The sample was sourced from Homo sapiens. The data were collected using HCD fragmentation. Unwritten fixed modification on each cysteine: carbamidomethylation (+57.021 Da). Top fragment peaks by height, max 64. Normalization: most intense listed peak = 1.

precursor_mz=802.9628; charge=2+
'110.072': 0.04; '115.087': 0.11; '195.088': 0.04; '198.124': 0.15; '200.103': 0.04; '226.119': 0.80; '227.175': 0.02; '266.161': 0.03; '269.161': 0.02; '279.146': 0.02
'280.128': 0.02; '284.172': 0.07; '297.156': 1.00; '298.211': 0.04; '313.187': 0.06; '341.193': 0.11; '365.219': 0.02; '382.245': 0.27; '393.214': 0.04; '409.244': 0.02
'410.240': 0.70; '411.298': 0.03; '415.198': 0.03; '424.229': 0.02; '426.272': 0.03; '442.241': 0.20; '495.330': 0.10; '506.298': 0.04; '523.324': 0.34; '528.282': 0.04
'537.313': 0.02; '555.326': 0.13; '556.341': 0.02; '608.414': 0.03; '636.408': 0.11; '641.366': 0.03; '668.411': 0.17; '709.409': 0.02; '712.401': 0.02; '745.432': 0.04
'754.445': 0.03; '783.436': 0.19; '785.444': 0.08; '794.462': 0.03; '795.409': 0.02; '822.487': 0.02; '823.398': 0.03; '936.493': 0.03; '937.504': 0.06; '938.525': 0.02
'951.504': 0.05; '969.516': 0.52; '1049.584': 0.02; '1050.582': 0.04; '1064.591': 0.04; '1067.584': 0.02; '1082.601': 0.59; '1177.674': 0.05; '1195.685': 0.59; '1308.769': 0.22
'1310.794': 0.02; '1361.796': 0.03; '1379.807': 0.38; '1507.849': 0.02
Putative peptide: PQAIIIWDILTGHK
Confidence: confident
Mods: none; Formula: C76H121N19O19; Monoisotopic mass: 1603.9086 Da; Mass error: +1.5 ppm; Intensity explained: 92%; Cleavages seen: 11 of 13; Protein: Eukaryotic translation initiation factor 3 subunit B (EIF3B, P55884); Species: Homo sapiens; Order taken from the database: P1-Q2, H13-K14
Peak labels: 297.156 b(3), 226.119 b(2), 410.240 b(4), 1195.685 y(10), 1082.601 y(9), 969.516 y(8), 1379.807 y(12), 523.324 b(5), 382.245 a(4), 1308.769 y(11), 442.241 y(4), 783.436 y(7), 668.411 y(6), 198.124 a(2), 555.326 y(5), 341.193 y(3), 636.408 b(6), 495.330 a(5), 284.172 y(2), 313.187 internal-QAI, 1177.674 y(10)-H2O, 951.504 y(8)-H2O, 506.298 b(5)-NH3, 1064.591 y(9)-H2O, 110.072 imm(H), 528.282 internal-IIWD, 393.214 b(4)-NH3, 200.103 internal-QA, 298.211 internal-AII, 745.432 y(13)-H2O++, 195.088 internal-GH, 415.198 internal-IWD, 266.161 y(2)-H2O, 426.272 internal-QAII, 608.414 a(6), 411.298 internal-AIII, 1361.796 y(12)-H2O, 280.128 b(3)-NH3, 424.229 y(4)-H2O, 279.146 b(3)-H2O, 822.487 b(7), 269.161 a(3), 537.313 y(5)-H2O, 227.175 internal-II